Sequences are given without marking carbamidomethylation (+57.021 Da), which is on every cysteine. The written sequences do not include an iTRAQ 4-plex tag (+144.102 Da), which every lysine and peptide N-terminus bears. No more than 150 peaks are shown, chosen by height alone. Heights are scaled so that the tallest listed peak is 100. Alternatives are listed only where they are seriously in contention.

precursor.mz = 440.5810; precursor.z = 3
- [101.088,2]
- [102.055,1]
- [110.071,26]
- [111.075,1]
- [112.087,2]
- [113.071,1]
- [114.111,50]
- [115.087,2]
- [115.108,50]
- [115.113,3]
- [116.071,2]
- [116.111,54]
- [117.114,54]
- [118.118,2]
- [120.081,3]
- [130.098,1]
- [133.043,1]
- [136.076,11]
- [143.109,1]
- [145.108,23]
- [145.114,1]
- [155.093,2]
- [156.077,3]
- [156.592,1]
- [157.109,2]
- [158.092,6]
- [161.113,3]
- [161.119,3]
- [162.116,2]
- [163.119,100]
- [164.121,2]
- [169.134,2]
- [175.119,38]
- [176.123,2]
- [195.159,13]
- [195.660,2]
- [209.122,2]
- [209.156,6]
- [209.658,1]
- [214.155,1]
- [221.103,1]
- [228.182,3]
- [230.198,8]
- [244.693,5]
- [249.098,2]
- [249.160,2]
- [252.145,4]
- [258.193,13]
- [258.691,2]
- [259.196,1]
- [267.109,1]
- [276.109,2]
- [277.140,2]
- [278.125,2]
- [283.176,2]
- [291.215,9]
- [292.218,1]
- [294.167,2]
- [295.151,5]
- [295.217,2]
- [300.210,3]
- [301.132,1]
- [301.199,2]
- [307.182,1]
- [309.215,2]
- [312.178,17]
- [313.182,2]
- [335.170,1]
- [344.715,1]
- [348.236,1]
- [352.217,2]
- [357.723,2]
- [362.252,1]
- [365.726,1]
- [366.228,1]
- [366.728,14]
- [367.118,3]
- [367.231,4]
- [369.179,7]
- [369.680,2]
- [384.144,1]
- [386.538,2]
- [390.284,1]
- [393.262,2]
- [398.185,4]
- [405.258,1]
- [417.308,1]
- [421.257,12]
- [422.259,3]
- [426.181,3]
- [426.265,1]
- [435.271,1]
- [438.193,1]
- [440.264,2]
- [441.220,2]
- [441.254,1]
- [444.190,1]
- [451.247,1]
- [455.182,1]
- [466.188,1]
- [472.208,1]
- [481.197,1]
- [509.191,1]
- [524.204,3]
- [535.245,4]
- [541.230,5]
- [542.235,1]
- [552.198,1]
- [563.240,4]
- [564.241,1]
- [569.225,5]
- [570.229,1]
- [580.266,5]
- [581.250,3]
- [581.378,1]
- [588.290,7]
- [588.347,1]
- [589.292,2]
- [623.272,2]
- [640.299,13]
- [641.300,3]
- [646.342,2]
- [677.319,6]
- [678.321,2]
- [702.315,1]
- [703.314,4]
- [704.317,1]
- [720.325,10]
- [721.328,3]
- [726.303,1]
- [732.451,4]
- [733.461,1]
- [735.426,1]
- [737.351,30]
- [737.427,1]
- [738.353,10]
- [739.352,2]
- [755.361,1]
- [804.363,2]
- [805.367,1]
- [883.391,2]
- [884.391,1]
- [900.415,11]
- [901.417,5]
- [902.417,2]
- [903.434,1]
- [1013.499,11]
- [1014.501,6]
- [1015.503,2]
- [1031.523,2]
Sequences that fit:
* KVTDFEHR (confidence 99%)
Modified residues: only the fixed ones | Chemical formula: C53[13C]6H94N16[15N]2O16 | Error: -1.9 ppm | Intensity explained: 47% | Cleavages seen: 6 of 7 | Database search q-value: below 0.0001 | Source protein: ATP-dependent 6-phosphofructokinase, platelet type (Pfkp, Q9WUA3) | Location: 736-743 | Neutral mass: 1318.721 Da | Residues the ladder does not order: F5-E6
Fragment matches: 102.06 [imm E] | 110.07 [imm H] | 111.08 [imm H 13C] | 112.09 [imm R-NH3] | 114.11 [reporter ion] | 115.11 [reporter ion] | 115.11 [reporter ion] | 116.11 [reporter ion] | 117.11 [reporter ion] | 118.12 [reporter ion 13C] | 120.08 [imm F] | 145.11 [whole tag] | 156.59 [y2++] | 157.11 [y1-H2O] | 158.09 [y1-NH3] | 175.12 [y1] | 176.12 [y1 13C] | 209.16 [b1++] | 209.66 [b1++ 13C] | 258.69 [b2++] | 294.17 [y2-H2O] | 295.15 [y2-NH3] | 300.21 [b3-H2O++] | 309.22 [b3++] | 312.18 [y2] | 313.18 [y2 13C] | 357.72 [b4-H2O++] | 366.73 [b4++] | 367.23 [b4++ 13C] | 417.31 [b1] | 588.29 [y4] | 589.29 [y4 13C] | 703.31 [y5] | 704.32 [y5 13C] | 732.45 [b4] | 733.46 [b4 13C] | 804.36 [y6] | 805.37 [y6 13C] | 903.43 [y7]

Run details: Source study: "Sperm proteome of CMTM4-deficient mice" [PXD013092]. The sample under study is from Mus musculus. Recorded for this sample: material: sperm; itraq mix: Cmtm4 knockout and wild type. Digestion was done with trypsin. Data acquired on Q Exactive.